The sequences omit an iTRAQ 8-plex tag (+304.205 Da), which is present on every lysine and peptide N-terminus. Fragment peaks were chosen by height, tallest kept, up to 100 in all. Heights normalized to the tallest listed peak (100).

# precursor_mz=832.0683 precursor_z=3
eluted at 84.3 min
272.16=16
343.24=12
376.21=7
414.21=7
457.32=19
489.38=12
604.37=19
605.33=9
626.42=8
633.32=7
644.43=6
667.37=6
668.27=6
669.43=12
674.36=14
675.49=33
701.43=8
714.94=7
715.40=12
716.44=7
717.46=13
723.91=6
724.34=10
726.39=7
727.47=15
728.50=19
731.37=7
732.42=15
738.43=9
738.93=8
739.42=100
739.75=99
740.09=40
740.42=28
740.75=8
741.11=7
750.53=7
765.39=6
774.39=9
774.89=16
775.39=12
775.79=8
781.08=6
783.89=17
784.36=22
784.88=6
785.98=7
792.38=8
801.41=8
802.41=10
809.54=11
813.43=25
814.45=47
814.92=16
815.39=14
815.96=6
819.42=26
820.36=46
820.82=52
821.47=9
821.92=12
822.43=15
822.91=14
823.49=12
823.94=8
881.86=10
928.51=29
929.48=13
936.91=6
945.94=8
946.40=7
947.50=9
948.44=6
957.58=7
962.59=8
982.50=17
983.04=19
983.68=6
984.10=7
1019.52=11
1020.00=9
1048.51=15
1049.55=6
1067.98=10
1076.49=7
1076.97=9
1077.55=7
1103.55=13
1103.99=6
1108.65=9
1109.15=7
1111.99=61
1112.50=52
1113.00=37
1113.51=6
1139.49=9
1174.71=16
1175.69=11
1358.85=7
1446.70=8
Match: SSFSNTPNSGYTQSQFNAPR
Reliability: 90%
Elemental formula: C100[13C]7H160N31[15N]O37; Monoisotopic mass: 2493.1827 Da; Error: +0.1 ppm; Backbone bonds with an ion: 11 of 19; Neutral mass: 2493.183 Da
Assignments:
272.16	y2
343.24	y3
457.32	y4
604.37	y5
605.33	y5 iso1
626.42	b3
633.32	b10-H2O²⁺
714.94	b11-H2O²⁺
724.34	b11²⁺
726.39	y13-H2O²⁺
732.42	y6
765.39	b12-H2O²⁺
774.39	b12²⁺
784.36	y14²⁺
801.41	y7-H2O
802.41	y7-NH3
809.54	b5-H2O
819.42	y7
881.86	b14²⁺
928.51	b6
945.94	b15²⁺
947.50	y8
948.44	y8 iso1
1019.52	b16²⁺
1048.51	y9
1049.55	y9 iso1
1076.49	b17²⁺
1111.99	b18²⁺
1139.49	b8
1446.70	b11

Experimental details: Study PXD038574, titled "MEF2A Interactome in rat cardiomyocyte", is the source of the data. Sample source (organism): Rattus norvegicus. Conditions of this sample: strain: Sprague Dawley; material: primary neonatal cardiomyocytes; treatment: anti-Flag immunoprecipitation; medium: DMEM/F12 with 10% fetal bovine serum; mixed conditions: 3 Flag-MEF2A transfected and 3 non-transfected control IPs. The peptides result from digestion with trypsin. The instrument in this experiment was Orbitrap Fusion; ions were fragmented by CID. Fragment masses are of low resolution, good to about 0.5 m/z.